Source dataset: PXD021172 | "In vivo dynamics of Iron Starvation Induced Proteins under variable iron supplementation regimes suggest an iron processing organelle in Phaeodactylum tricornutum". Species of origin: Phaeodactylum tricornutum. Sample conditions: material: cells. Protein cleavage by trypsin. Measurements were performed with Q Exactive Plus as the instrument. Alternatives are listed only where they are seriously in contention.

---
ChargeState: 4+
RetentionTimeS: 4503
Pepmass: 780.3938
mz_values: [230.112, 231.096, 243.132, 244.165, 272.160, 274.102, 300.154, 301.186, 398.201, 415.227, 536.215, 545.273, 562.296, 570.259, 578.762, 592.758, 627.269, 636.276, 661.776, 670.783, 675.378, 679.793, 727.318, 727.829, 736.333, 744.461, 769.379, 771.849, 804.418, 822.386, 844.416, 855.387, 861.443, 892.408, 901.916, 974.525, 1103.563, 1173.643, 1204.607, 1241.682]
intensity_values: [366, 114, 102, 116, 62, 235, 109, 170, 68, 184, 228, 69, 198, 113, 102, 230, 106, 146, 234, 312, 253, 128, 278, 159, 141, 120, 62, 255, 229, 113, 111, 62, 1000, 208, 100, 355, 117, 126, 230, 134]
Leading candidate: AAEHHGTM[+15.9949]YGLSSLATTGITEIGELFNGPK
Estimated confidence: 60%
Other contenders: AAEH[+15.9949]HGTMYGLSSLATTGITEIGELFNGPK (15%); AAEHH[+15.9949]GTMYGLSSLATTGITEIGELFNGPK (15%)
Positional isomers that this scan does not fully resolve.
Fragment annotation (best match): {"y8": 861.443, "y9": 974.525, "b13-H2O(2+)": 670.783, "b14-H2O(2+)": 727.318, "b15(2+)": 771.849, "y6": 675.378, "b11(2+)": 592.758, "y11": 1204.607, "y7": 804.418, "b10(2+)": 536.215, "b18-H2O(2+)": 892.408, "y5": 562.296, "y4": 415.227, "y3": 301.186, "b12(2+)": 636.276, "b14(2+)": 736.333, "b13(2+)": 679.793, "y10": 1103.563, "y2": 244.165, "TE internal": 231.096, "y8-NH3": 844.416, "EIG internal": 300.154, "b12-H2O(2+)": 627.269, "EI internal": 243.132, "y5-NH3": 545.273, "y4-NH3": 398.201, "SLA internal": 272.160}